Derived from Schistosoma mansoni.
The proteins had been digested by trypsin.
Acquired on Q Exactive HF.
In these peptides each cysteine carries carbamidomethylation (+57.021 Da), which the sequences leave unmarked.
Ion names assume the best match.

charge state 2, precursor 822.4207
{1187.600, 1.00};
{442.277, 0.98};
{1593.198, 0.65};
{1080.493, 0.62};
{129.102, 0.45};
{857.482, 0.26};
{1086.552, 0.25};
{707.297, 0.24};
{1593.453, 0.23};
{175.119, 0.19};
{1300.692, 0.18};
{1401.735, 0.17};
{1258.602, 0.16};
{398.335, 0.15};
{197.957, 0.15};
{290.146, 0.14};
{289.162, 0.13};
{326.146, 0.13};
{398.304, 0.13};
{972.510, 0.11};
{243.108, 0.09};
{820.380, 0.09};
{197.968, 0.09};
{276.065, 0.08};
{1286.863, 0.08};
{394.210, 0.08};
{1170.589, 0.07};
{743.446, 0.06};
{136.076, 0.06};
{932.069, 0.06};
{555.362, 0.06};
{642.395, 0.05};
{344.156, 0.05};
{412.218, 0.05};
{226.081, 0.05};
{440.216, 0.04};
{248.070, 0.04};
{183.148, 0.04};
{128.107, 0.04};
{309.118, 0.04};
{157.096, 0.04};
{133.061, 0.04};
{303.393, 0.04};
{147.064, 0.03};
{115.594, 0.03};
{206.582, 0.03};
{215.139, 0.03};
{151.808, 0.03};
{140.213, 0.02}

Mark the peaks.
175.119: y1 +R
442.277: y4 +PIG
555.362: y5 +I
642.395: y6 +S
743.446: y7 +T
857.482: y8 +N
972.510: y9 +D
1086.552: y10 +N
1187.600: y11 +T
1300.692: y12 +I
1401.735: y13 +T
243.108: b2 +QN
344.156: b3 +T
226.081: b2-NH3
326.146: b3-H2O
440.216: b4-NH3
215.139: TI internal

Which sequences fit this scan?
QNTITNDNTSIPIGR, probability 0.99

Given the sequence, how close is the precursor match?
Using the theoretical m/z of 822.4210, one obtains an error of -0.4 ppm.

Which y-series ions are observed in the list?
y1, y4, y5, y6, y7, y8, y9, y10, y11, y12 and y13.

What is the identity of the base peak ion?
Assignment for m/z 1187.600: y11, i.e. the last 11 residues (TNDNTSIPIGR), charge 1+.

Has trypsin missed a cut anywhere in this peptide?
Zero.